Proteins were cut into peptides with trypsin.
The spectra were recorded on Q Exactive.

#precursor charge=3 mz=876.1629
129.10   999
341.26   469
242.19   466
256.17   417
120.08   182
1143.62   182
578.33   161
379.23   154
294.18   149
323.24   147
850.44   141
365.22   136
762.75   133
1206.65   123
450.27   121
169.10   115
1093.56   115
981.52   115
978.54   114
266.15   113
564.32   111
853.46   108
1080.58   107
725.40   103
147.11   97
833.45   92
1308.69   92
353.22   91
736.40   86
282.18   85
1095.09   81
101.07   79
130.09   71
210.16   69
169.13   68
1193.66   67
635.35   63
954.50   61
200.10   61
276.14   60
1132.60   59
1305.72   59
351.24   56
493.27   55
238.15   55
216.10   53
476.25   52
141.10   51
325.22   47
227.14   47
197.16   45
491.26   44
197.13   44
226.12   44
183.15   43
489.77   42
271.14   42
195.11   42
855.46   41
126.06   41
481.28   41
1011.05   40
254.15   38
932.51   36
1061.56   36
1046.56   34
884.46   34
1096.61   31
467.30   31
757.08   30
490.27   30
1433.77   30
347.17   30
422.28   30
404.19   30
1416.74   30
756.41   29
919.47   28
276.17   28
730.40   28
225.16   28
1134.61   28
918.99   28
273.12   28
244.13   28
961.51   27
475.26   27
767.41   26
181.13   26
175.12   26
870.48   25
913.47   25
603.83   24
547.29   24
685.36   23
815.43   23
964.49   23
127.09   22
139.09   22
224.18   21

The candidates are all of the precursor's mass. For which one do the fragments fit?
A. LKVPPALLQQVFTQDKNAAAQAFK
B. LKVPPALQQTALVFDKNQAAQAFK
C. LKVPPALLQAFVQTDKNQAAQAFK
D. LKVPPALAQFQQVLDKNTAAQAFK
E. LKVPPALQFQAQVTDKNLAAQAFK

D

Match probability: 0.99
Peak assignments: 101.07 = Imm-Q, 120.08 = Imm-F, 129.10 = y1-H2O, 130.09 = y1-NH3, 141.10 = int(PA-CO), 147.11 = y1, 169.10 = int(PA), 169.13 = int(VP-CO), 195.11 = int(PP), 197.13 = int(VP), 200.10 = int(AQ), 216.10 = int(NT), 224.18 = b2-H2O, 225.16 = b2-NH3, 242.19 = b2, 244.13 = int(DK), 256.17 = int(ALA), 266.15 = int(PPA), 271.14 = int(AAQ), 276.14 = int(QF), 276.17 = y2-H2O, 282.18 = int(PAL), 294.18 = y2, 323.24 = b3-H2O, 325.22 = int(KVP), 341.26 = b3, 347.17 = int(AQF), 351.24 = b7-H2O++, 353.22 = int(PALA), 365.22 = y3, 379.23 = int(PPAL), 404.19 = int(QFQ), 422.28 = int(KVPP), 450.27 = int(PPALA), 475.26 = y4-H2O, 476.25 = y4-NH3, 481.28 = int(PALAQ), 489.77 = y9++, 493.27 = y4, 547.29 = y10++, 564.32 = y5, 578.33 = int(PPALAQ), 603.83 = y11++, 635.35 = y6, 736.40 = y7, 762.75 = y21+++, 850.44 = y8, 918.99 = y16++, 954.50 = y17++, 961.51 = y9-NH3, 978.54 = y9, 1011.05 = y18++, 1046.56 = y19++, 1093.56 = y10, 1095.09 = y20++, 1134.61 = y21-H2O++, 1143.62 = y21++, 1206.65 = y11, 1305.72 = y12, 1416.74 = y13-NH3, 1433.77 = y13